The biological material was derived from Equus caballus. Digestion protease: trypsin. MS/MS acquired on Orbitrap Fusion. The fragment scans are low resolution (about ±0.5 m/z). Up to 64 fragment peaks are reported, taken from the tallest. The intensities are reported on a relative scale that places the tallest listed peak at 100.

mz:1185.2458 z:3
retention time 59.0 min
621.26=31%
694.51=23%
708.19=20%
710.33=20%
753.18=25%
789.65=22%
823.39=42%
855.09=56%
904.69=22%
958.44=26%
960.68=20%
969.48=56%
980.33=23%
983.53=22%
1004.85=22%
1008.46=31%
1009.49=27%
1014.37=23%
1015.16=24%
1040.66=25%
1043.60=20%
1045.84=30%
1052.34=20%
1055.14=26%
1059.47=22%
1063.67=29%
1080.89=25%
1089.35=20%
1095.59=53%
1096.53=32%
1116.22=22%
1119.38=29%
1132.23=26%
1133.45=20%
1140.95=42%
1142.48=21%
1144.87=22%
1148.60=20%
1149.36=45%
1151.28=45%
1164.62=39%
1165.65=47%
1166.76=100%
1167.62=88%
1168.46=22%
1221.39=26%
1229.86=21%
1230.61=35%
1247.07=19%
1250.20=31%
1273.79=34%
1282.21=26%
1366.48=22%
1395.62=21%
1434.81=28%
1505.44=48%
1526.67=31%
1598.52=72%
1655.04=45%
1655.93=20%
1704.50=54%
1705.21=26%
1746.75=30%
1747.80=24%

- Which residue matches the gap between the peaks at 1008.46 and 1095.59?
  Spacing 87.13 -> serine (S), residue mass 87.03.

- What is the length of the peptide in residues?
  32 residues in total.

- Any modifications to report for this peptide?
  No, none.

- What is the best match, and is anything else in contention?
  DPFNPFELTNHAVLLVGYGTDSASGQDYWIVK [99%]

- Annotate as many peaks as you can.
  b29^2 at 1598.52, b15^2 at 855.09, b31^2 at 1704.50, y9 at 1095.59, b28^2 at 1505.44, b21^2 at 1151.28, b30^2 at 1655.04, y6 at 823.39, b24^2 at 1273.79, y9 M+1 at 1096.53, y8 at 1008.46, y14 at 1526.67, y16 at 1746.75, y16 M+1 at 1747.80, y18^2 at 980.33, b18^2 at 1014.37, b16^2 at 904.69, b12-NH3 or b26^2 at 1366.48, b21-NH3^2 or b21-H2O^2 at 1142.48, y10-H2O at 1148.60, y23^2 at 1247.07

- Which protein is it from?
  Dipeptidyl peptidase 1 (CTSC, A0A3Q2LHV6), residues 495 to 526 (other genes whose proteins hold it: 1).

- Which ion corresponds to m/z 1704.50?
  You are looking at b31^2 at m/z 1704.50, which corresponds to the first 31 residues (DPFNPFELTNHAVLLVGYGTDSASGQDYWIV), charge 2+.

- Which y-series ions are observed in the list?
  y6, y8, y9, y14, y16, y18 and y23.

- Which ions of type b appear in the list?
  b15, b16, b18, b21, b24, b28, b29, b30 and b31.